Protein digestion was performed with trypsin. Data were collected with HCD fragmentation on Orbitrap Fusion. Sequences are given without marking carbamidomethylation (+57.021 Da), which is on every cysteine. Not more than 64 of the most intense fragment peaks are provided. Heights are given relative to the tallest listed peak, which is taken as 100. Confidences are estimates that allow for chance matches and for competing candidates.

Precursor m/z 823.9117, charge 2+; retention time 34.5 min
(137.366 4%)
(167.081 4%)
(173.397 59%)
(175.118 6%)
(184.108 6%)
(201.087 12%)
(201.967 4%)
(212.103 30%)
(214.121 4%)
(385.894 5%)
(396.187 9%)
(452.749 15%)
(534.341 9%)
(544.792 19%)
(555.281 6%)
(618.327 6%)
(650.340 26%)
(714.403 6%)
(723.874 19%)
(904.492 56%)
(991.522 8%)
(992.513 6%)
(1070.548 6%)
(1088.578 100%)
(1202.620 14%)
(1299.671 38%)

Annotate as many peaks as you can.
175.118 → y1
184.108 → int PN-CO
201.087 → b2
212.103 → int PN
396.187 → int PNPS
452.749 → y8 2+
534.341 → y4
544.792 → y10 2+
650.340 → y12 2+
723.874 → y13 2+
904.492 → y8
991.522 → y9
1088.578 → y10
1202.620 → y11
1299.671 → y12

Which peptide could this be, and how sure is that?
EAFPNPSPGTDFVIR [99%]

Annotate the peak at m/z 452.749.
m/z 452.749 is due to y8 2+, that is, the last 8 residues (PGTDFVIR), charge 2+.